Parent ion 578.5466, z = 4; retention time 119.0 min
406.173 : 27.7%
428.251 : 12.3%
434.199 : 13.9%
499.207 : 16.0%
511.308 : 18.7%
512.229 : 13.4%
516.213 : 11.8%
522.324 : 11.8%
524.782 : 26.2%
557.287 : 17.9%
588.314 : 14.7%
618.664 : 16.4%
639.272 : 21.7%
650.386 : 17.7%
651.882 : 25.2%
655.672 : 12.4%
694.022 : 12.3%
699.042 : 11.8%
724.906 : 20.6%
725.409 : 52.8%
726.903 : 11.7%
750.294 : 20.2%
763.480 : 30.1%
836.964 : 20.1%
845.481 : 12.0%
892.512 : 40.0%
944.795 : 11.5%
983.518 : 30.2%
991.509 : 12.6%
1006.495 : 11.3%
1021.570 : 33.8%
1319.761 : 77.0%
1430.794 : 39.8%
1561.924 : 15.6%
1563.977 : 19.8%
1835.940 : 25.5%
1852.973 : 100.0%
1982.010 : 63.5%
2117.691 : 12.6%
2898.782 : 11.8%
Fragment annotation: 1852.97 = y15+ | 1319.76 = y11+ | 1982.01 = y16+ | 892.51 = y7+ | 1430.79 = y12-H2O+ | 1021.57 = y8+ | 763.48 = y6+ | 1835.94 = y15-NH3+ | 651.88 = y11-NH3++ | 724.91 = y12++ | 750.29 = b6+ | 836.96 = y14-NH3++ | 650.39 = y5+ | 991.51 = y16++ | 428.25 = internal EGLK | 845.48 = y14++ | 699.04 = y17+++
Match: TDLEM(+31.99)QIEGLKEELAYLRK (confidence 0.85)
Mods: dioxidation on M5 | Molecular formula: C100H167N25O35S | Mass error: -8.8 ppm | Backbone bonds with an ion: 11 of 18 | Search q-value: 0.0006 | Source protein: Keratin, type I cytoskeletal 16 (KRT16, P08779) | Taxon: Homo sapiens | Order taken from the database: T1-D2, G9-K11, A15-K19

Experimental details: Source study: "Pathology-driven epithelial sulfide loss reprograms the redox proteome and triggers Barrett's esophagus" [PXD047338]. Material from Homo sapiens was analysed. Peptides were produced with trypsin as the protease. Acquisition instrument: timsTOF Pro 2.